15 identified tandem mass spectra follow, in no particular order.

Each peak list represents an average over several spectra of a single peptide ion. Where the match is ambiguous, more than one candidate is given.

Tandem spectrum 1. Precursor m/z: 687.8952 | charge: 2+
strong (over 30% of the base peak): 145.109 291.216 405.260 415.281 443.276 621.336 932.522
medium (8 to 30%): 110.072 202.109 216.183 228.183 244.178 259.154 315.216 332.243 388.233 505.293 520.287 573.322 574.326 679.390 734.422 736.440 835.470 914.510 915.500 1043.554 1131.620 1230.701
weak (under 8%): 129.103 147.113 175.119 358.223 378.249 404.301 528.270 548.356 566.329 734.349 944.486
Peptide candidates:
1) (+144.10)-VAQPTITDNK(+144.10) [0.99]
Elemental formula: C54[13C]6H103N15[15N]2O19 | Share of listed intensity explained: 77%
Annotation: 932.522 -> y7; 405.260 -> y2; 443.276 -> b3; 145.109 -> whole tag; 291.216 -> y1; 621.336 -> y4; 415.281 -> a3; 244.178 -> b1; 315.216 -> b2; 216.183 -> a1; 1131.620 -> y9; 520.287 -> y3; 734.422 -> y5; 914.510 -> y7-H2O; 388.233 -> y2-NH3; 835.470 -> y6; 915.500 -> y7-NH3; 1043.554 -> y8-NH3; 679.390 -> precursor-NH3++; 528.270 -> int. PTITD

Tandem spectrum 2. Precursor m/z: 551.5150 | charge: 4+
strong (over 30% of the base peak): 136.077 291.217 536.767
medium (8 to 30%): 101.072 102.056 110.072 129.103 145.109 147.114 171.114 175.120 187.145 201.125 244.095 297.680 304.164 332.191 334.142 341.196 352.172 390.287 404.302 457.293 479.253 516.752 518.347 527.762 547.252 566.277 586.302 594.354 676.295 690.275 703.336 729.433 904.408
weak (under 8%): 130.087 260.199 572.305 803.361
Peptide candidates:
1) (+144.10)-VNVHSFEDVQDLENEER [0.99]
Elemental formula: C90[13C]3H143N26[15N]O35 | Share of listed intensity explained: 56%
Annotation: 536.767 -> b8++; 676.295 -> y5; 547.252 -> y4; 110.072 -> immonium H; 175.120 -> y1; 479.253 -> b7++; 304.164 -> y2; 341.196 -> b5++; 457.293 -> b3; 102.056 -> immonium E; 566.277 -> y9++; 244.095 -> int. QD; 527.762 -> b8-H2O++; 145.109 -> whole tag; 332.191 -> b5-H2O++; 904.408 -> y7; 101.072 -> immonium Q; 586.302 -> b9++; 594.354 -> b4; 297.680 -> b4++

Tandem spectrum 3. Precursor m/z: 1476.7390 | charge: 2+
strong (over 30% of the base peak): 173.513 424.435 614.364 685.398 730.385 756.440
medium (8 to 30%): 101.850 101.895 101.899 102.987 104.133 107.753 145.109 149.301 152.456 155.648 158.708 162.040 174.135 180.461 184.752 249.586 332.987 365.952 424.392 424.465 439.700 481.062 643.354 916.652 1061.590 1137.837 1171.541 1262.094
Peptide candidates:
1) (+144.10)-VEQIAAIAQELNELDYYDSPSVNAR [0.90]
Elemental formula: C126[13C]3H202N33[15N]O45 | Share of listed intensity explained: 48%
Annotation: 756.440 -> b6; 614.364 -> b4; 685.398 -> b5; 730.385 -> y7; 1171.541 -> y10; 643.354 -> y6; 145.109 -> whole tag

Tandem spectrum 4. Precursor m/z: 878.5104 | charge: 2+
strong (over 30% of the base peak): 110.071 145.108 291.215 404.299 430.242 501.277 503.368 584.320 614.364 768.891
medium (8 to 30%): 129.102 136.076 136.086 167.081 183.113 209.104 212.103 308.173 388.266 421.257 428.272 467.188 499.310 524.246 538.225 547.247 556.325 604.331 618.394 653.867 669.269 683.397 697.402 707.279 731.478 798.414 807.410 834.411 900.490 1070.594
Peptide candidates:
1) (+144.10)-YIYVDNLLDVIK(+144.10) [0.99]
Elemental formula: C78[13C]6H134N16[15N]2O22 | Share of listed intensity explained: 42%
Annotation: 291.215 -> y1; 404.299 -> y2; 584.320 -> b3; 503.368 -> y3; 145.108 -> whole tag; 136.076 -> immonium Y; 618.394 -> y4; 556.325 -> a3; 308.173 -> b1; 421.257 -> b2; 798.414 -> b5; 731.478 -> y5

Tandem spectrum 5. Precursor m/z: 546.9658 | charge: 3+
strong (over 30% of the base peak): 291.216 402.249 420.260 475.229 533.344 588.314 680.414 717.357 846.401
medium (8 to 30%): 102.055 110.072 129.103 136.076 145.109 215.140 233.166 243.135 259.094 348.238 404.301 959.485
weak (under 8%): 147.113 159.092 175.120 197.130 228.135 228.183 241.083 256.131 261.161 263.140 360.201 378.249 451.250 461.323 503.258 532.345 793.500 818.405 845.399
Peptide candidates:
1) (+144.10)-TNDIEELFLEK(+144.10) [0.99]
Elemental formula: C68[13C]6H119N15[15N]2O24 | Share of listed intensity explained: 84%
Annotation: 291.216 -> y1; 846.401 -> b6; 475.229 -> b3; 420.260 -> y2; 533.344 -> y3; 717.357 -> b5; 588.314 -> b4; 680.414 -> y4; 402.249 -> y2-H2O; 102.055 -> immonium E; 233.166 -> int. LF-CO; 959.485 -> b7; 145.109 -> whole tag; 259.094 -> int. EE; 215.140 -> int. IE-CO; 243.135 -> int. IE; 241.083 -> int. EE-H2O; 261.161 -> int. LF; 818.405 -> a6; 793.500 -> y5; 360.201 -> b2

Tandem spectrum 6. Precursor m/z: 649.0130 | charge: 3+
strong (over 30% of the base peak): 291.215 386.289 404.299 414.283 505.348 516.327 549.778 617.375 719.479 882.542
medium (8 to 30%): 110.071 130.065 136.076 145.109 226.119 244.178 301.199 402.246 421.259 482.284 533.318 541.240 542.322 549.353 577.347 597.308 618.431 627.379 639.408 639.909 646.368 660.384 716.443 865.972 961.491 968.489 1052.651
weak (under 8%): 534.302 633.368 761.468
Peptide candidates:
1) (+144.10)-YLPQWEHMVTPQK(+144.10) [0.99]
Elemental formula: C85[13C]6H137N21[15N]2O22S | Share of listed intensity explained: 43%
Annotation: 291.215 -> y1; 516.327 -> y3; 549.778 -> b7++; 617.375 -> y4; 145.109 -> whole tag; 110.071 -> immonium H; 716.443 -> y5; 646.368 -> b4; 402.246 -> y2-NH3; 961.491 -> b6; 136.076 -> immonium Y; 421.259 -> b2; 541.240 -> int. PQWE

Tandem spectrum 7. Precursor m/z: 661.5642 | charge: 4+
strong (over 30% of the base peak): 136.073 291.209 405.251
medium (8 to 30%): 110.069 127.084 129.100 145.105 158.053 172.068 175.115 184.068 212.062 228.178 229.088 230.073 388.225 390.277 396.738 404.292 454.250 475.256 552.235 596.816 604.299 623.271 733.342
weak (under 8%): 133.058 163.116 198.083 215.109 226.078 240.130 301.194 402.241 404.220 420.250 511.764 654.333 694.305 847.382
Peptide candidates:
1) (+144.10)-TTGAEENNMNMNGIDDK(+144.10)DNK(+144.10) [0.99]
Elemental formula: C97[13C]9H175N30[15N]3O41S2 | Share of listed intensity explained: 54%
Annotation: 291.209 -> y1; 405.251 -> y2; 145.105 -> whole tag; 475.256 -> b4; 604.299 -> b5; 396.738 -> y4++; 596.816 -> y8++; 388.225 -> y2-NH3; 172.068 -> int. NG; 454.250 -> y5++; 230.073 -> int. DN; 229.088 -> int. NN; 733.342 -> b6; 404.220 -> b3; 511.764 -> y6++; 847.382 -> b7

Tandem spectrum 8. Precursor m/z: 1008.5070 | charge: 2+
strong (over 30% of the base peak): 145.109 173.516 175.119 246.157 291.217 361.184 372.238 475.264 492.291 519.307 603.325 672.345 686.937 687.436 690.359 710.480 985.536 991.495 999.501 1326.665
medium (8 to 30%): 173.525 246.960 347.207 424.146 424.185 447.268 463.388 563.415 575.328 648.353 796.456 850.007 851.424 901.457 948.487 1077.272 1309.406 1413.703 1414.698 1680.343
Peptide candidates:
1) (+144.10)-TTQQSPEDC(+57.02)DFK(+144.10)K(+144.10) [0.99]
Elemental formula: C77[13C]9H138N21[15N]3O29S | Share of listed intensity explained: 52%
Annotation: 710.480 -> y3; 603.325 -> b4; 690.359 -> b5; 999.501 -> precursor-H2O++; 985.536 -> y5; 1326.665 -> y8; 475.264 -> b3; 672.345 -> b5-H2O; 291.217 -> y1; 246.157 -> b1; 145.109 -> whole tag; 1414.698 -> y9 13C; 575.328 -> a4; 1413.703 -> y9; 347.207 -> b2; 563.415 -> y2; 447.268 -> a3

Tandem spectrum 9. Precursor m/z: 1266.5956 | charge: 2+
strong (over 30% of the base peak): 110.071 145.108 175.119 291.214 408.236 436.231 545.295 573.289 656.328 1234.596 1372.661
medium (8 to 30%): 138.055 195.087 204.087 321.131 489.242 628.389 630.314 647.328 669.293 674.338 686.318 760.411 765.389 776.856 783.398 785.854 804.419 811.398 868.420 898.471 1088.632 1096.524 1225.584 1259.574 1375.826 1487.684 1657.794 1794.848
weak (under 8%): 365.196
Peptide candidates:
1) (+144.10)-YGAHTHGIDIC(+57.02)SNIVNM(+15.99)ANER [0.99]
Elemental formula: C102[13C]3H166N33[15N]O35S2 | Share of listed intensity explained: 75%
Annotation: 436.231 -> b3; 545.295 -> a4; 175.119 -> y1; 573.289 -> b4; 1372.661 -> y12-CH4SO; 656.328 -> b5-H2O; 145.108 -> whole tag; 110.071 -> immonium H; 408.236 -> a3; 1234.596 -> precursor-CH4SO++; 1657.794 -> y15-CH4SO; 1096.524 -> b9; 686.318 -> y6-CH4SO; 1487.684 -> y13-CH4SO; 1794.848 -> y16-CH4SO; 1259.574 -> y11-CH4SO; 811.398 -> b6; 868.420 -> b7; 776.856 -> b13-H2O++; 195.087 -> int. HG; 783.398 -> a6; 674.338 -> b5; 489.242 -> y4; 898.471 -> y8-CH4SO; 365.196 -> b2

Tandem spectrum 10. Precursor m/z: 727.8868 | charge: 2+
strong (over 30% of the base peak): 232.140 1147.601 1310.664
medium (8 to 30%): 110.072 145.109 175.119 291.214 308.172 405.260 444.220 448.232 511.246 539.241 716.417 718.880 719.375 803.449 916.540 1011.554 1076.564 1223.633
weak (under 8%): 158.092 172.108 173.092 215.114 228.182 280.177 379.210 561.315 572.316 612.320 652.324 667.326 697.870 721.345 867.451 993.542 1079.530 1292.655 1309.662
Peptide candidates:
1) (+144.10)-YAC(+57.02)LSK(+144.10)PDGR [0.99]
Elemental formula: C57[13C]6H103N17[15N]2O18S | Share of listed intensity explained: 73%
Annotation: 232.140 -> y2; 1147.601 -> y9; 145.109 -> whole tag; 803.449 -> y6; 444.220 -> y4; 1223.633 -> b8; 719.375 -> precursor-NH3++; 1076.564 -> y8; 539.241 -> b3; 308.172 -> b1; 916.540 -> y7; 718.880 -> precursor-H2O++; 1011.554 -> b6; 175.119 -> y1; 511.246 -> a3; 716.417 -> y5; 993.542 -> b6-H2O; 215.114 -> y2-NH3; 612.320 -> b8++; 652.324 -> b4; 158.092 -> y1-NH3; 280.177 -> a1; 379.210 -> b2; 572.316 -> int. SK(+144.10)PD; 721.345 -> b5-H2O

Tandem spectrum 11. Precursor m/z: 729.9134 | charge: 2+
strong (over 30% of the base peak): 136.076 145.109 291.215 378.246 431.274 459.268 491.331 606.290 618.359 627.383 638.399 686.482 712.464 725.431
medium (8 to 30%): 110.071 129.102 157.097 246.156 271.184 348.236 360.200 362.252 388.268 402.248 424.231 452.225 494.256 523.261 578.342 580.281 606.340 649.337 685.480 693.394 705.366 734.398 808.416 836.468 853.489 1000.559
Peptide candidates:
1) (+144.10)-TNVFQSFLSK(+144.10) [0.99]
Elemental formula: C62[13C]6H107N15[15N]2O18 | Share of listed intensity explained: 50%
Annotation: 291.215 -> y1; 378.246 -> y2; 431.274 -> a3; 459.268 -> b3; 725.431 -> y5; 491.331 -> y3; 145.109 -> whole tag; 638.399 -> y4; 360.200 -> b2; 606.340 -> b4; 1000.559 -> y7; 853.489 -> y6; 734.398 -> b5; 246.156 -> b1; 578.342 -> a4; 836.468 -> y6-NH3

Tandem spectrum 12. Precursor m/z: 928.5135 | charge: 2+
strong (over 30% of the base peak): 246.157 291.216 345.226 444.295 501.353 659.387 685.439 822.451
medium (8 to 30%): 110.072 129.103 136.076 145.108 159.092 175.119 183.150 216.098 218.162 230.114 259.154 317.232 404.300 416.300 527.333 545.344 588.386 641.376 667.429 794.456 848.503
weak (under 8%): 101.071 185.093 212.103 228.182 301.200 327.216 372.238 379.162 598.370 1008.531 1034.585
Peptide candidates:
1) (+144.10)-TVVTNYWYPSPIK(+144.10) [0.99]
Elemental formula: C84[13C]6H134N18[15N]2O22 | Share of listed intensity explained: 88%
Annotation: 501.353 -> y3; 685.439 -> y5; 291.216 -> y1; 345.226 -> b2; 444.295 -> b3; 246.157 -> b1; 822.451 -> b6; 659.387 -> b5; 848.503 -> y6; 145.108 -> whole tag; 527.333 -> b4-H2O; 136.076 -> immonium Y; 588.386 -> y4; 416.300 -> a3; 218.162 -> a1; 641.376 -> b5-H2O; 404.300 -> y2; 545.344 -> b4; 317.232 -> a2; 794.456 -> a6; 159.092 -> immonium W; 667.429 -> y5-H2O; 216.098 -> int. TN; 1034.585 -> y7; 379.162 -> int. TNY; 185.093 -> int. PS; 1008.531 -> b7; 327.216 -> b2-H2O

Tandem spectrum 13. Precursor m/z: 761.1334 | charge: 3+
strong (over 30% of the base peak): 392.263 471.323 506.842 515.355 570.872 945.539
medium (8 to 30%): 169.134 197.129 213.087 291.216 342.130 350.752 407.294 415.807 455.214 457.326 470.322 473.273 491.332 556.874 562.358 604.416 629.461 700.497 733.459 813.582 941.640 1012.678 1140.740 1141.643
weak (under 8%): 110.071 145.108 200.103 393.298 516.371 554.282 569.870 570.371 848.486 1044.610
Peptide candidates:
1) (+144.10)-VK(+144.10)LALQAQPVPDELVTK(+144.10) [0.99]
Elemental formula: C96[13C]9H181N24[15N]3O28 | Share of listed intensity explained: 85%
Annotation: 945.539 -> y7; 471.323 -> b6++; 570.872 -> b8++; 506.842 -> b7++; 392.263 -> y2; 491.332 -> y3; 1012.678 -> b7; 813.582 -> b5; 169.134 -> int. PV-CO; 941.640 -> b6; 1140.740 -> b8; 342.130 -> int. PDE; 457.326 -> int. K(+144.10)LA; 700.497 -> b4; 473.273 -> y7++; 455.214 -> int. PDEL; 291.216 -> y1; 733.459 -> y5; 350.752 -> b4++; 407.294 -> b5++; 604.416 -> y4; 629.461 -> b3; 213.087 -> int. PD; 562.358 -> b8-NH3++; 197.129 -> int. PV; 848.486 -> y6; 554.282 -> int. PDELV; 516.371 -> b2; 200.103 -> int. QA; 145.108 -> whole tag; 1044.610 -> y8

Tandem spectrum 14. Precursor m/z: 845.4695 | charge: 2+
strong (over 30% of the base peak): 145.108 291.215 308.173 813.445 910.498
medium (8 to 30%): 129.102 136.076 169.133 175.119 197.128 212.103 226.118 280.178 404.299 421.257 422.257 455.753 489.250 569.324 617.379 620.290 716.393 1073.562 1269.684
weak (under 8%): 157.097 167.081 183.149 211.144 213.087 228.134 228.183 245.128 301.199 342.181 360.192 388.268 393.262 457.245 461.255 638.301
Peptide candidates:
1) (+144.10)-YIPVYPPFFMK(+144.10) [0.99]
Elemental formula: C81[13C]6H124N14[15N]2O16S | Share of listed intensity explained: 84%
Annotation: 910.498 -> y6; 291.215 -> y1; 308.173 -> b1; 145.108 -> whole tag; 813.445 -> y5; 569.324 -> y3; 422.257 -> y2; 136.076 -> immonium Y; 421.257 -> b2; 280.178 -> a1; 197.128 -> int. PV; 617.379 -> b4; 169.133 -> int. PV-CO; 1073.562 -> y7; 489.250 -> int. PPFF; 1269.684 -> y9; 716.393 -> y4; 455.753 -> y6++; 620.290 -> int. PPFFM; 183.149 -> int. IP-CO; 245.128 -> int. PF; 342.181 -> int. PPF; 211.144 -> int. IP; 360.192 -> int. PVY; 393.262 -> a2; 457.245 -> int. PVYP

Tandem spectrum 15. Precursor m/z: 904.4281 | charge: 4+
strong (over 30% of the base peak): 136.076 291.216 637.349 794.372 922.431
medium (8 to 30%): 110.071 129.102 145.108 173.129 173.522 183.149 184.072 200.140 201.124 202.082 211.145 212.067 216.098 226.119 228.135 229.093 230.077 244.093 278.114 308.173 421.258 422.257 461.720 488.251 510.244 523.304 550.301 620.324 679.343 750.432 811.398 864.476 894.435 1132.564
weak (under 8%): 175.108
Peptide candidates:
1) (+144.10)-YIEEDQPLYNINDNSNINDNNNNINTMK(+144.10) [0.90]
Elemental formula: C146[13C]6H236N42[15N]2O56S | Share of listed intensity explained: 85%
Annotation: 922.431 -> b6; 291.216 -> y1; 136.076 -> immonium Y; 637.349 -> y4; 794.372 -> b5; 422.257 -> y2; 550.301 -> b3; 523.304 -> y3; 183.149 -> int. PL-CO; 679.343 -> b4; 200.140 -> int. NI-CO; 230.077 -> int. ND; 229.093 -> int. NN; 228.135 -> int. NI; 1132.564 -> b8; 421.258 -> b2; 750.432 -> y5; 244.093 -> int. DQ; 278.114 -> int. YN; 202.082 -> int. NS; 211.145 -> int. PL; 145.108 -> whole tag; 308.173 -> b1; 894.435 -> a6; 488.251 -> int. PLYN; 864.476 -> y6; 216.098 -> int. NT; 184.072 -> int. NS-H2O; 620.324 -> y4-NH3; 226.119 -> int. QP

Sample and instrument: Source organism: Plasmodium falciparum. Fragmentation used: HCD.